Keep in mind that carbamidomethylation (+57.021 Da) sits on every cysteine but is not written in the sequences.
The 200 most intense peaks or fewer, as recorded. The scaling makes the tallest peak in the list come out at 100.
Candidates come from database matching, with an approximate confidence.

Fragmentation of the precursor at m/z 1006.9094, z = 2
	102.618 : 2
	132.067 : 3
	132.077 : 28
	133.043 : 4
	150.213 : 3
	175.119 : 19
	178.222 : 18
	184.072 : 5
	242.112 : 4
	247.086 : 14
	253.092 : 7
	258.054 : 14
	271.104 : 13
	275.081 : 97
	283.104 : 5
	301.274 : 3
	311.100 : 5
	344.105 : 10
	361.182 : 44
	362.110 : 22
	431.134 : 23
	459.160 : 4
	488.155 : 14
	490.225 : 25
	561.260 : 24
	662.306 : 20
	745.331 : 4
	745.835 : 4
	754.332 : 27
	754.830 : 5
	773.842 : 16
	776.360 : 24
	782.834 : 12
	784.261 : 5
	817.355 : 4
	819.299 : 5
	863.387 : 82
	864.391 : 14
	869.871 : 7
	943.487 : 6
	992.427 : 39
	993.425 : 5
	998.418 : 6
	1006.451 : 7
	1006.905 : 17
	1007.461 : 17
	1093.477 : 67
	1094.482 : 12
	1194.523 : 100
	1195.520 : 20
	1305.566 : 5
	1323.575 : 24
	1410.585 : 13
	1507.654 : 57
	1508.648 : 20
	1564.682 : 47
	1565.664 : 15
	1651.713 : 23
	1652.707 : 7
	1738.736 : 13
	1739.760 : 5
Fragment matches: {"175.119": "y1", "361.182": "y3", "490.225": "y4", "561.260": "y5", "662.306": "y6", "776.360": "y7", "863.387": "y8", "992.427": "y9", "1093.477": "y10", "1194.523": "y11", "1323.575": "y12", "1410.585": "y13", "1507.654": "y14", "754.332": "y14^2", "1564.682": "y15", "782.834": "y15^2", "1651.713": "y16", "1738.736": "y17", "869.871": "y17^2", "275.081": "b2", "362.110": "b3", "819.299": "b8", "1305.566": "y12-18", "745.331": "y14-18^2", "773.842": "y15-18^2", "817.355": "y16-18^2", "258.054": "b2-17", "344.105": "b3-18", "431.134": "b4-18", "488.155": "b5-18", "247.086": "a2", "998.418": "parent-17^2", "1006.905": "parent^2", "242.112": "internal SGP", "133.043": "imm C(cam)", "745.835": "y14-18^2+i", "754.830": "y14^2+i", "864.391": "y8+i", "993.425": "y9+i", "1094.482": "y10+i", "1195.520": "y11+i", "1508.648": "y14+i", "1565.664": "y15+i", "1652.707": "y16+i", "1739.760": "y17+i"}
Top candidate: NCSSGPSETTESNTAEGER, probability 0.99
Modified residues: only the fixed ones
Error: +0.9 ppm
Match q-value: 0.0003
Precursor neutral mass: 2011.804 Da
Order not fixed by the main ion series: N1-C2, G17-E18

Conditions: The peptide ions were fragmented by HCD; the mass spectrometer was Orbitrap Fusion ETD. These are synthetic peptides, not a digest.